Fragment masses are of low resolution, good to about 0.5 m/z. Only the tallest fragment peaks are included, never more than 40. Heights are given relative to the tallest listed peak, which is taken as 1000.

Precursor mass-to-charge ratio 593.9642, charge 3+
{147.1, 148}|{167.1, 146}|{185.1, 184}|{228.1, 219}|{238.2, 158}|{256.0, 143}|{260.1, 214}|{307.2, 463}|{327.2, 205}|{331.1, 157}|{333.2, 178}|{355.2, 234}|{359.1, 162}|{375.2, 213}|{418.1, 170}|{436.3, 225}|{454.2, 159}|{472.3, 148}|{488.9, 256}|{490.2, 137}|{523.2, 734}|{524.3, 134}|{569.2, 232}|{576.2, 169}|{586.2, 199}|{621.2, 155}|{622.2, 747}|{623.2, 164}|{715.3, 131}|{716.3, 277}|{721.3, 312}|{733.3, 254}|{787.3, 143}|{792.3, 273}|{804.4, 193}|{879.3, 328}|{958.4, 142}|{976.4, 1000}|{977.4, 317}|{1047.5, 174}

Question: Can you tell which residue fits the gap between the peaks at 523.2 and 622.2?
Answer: The spacing of 99.0 matches valine (V), whose residue mass is 99.1.

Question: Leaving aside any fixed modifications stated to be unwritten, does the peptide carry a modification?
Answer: Yes. Reportable: carbamidomethylation on C16.

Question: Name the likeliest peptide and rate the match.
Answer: AGMVLNFAPSAVVSEC[Carbamidomethyl]K
How sure: high

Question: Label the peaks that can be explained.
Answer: y9 at 976.4 | y5 at 622.2 | y4 at 523.2 | y2 at 307.2 | y8 at 879.3 | y9 isotope at 977.4 | y6 at 721.3 | b7-NH3 at 716.3 | y7 at 792.3 | y9²⁺ at 488.9 | b7 at 733.3 | b6-NH3 at 569.2 | y3 at 436.3 | b3 at 260.1 | b6 at 586.2 | b8 at 804.4 | y10 at 1047.5 | y3-H2O at 418.1 | y5 isotope at 623.2 | b4 at 359.1 | b5-H2O at 454.2 | a4 at 331.1 | b5 at 472.3 | y1 at 147.1 | b8-NH3 at 787.3 | y9-H2O at 958.4 | b7-H2O at 715.3

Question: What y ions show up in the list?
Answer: y1, y2, y3, y4, y5, y6, y7, y8, y9 and y10.